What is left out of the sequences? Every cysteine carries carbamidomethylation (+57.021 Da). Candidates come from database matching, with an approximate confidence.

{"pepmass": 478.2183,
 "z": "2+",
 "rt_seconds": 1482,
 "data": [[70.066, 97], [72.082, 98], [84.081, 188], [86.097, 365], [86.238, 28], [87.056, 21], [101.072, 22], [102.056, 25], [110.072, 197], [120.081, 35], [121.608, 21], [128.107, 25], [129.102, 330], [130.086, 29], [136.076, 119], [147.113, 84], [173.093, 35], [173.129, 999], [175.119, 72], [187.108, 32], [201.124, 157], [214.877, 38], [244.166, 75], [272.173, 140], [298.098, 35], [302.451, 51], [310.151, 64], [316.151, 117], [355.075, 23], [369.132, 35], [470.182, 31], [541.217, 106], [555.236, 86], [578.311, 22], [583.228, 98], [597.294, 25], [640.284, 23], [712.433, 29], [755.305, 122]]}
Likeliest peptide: SIDVACHPG, very high, 99%
Molecular formula: C39H62N12O14S; Precursor error: -0.9 ppm; Backbone bonds with an ion: 6 of 8; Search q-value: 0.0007; From protein: Complement factor H (CFH, P08603); Observed mass: 954.422 Da; Specificity: one end was not made by the enzyme; Residues whose order the peaks leave open: S1-I2, P8-G9
What each peak is:
70.066  imm P
72.082  imm V
86.097  imm L/I
110.072  imm H
173.093  y2
173.129  a2
201.124  b2
298.098  int(CH)
310.151  y3
316.151  b3
369.132  int(ACH)
470.182  y4
541.217  y5
640.284  y6
755.305  y7

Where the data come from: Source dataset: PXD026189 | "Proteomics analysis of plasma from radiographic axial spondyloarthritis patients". The sample is from Homo sapiens. The digesting enzyme was trypsin. Spectra were acquired on Q Exactive HF.